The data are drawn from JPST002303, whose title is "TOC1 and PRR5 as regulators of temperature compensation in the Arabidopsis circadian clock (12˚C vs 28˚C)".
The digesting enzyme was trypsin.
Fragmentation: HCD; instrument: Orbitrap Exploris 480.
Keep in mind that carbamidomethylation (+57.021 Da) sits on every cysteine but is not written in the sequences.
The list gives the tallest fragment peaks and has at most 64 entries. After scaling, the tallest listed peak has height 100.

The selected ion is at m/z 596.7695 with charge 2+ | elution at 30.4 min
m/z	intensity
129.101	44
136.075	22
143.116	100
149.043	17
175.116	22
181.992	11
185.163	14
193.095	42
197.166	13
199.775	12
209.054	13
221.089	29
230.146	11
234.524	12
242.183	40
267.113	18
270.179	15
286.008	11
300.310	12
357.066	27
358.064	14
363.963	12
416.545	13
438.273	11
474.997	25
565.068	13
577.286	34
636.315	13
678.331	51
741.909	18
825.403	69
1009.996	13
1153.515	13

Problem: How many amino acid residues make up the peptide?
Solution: 10 amino acid residues.

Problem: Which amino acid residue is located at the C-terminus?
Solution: R, arginine.

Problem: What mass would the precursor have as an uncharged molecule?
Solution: A neutral mass of 1191.524 Da follows from (m/z − 1.00728) × 2.

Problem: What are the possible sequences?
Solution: GYM(+15.99)FTTTAER
Match probability: 0.99
Other contenders: none close

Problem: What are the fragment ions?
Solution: immonium Y 136.075 | y1 175.116 | a2 193.095 | b2 221.089 | y5 577.286 | y6 678.331 | y7 825.403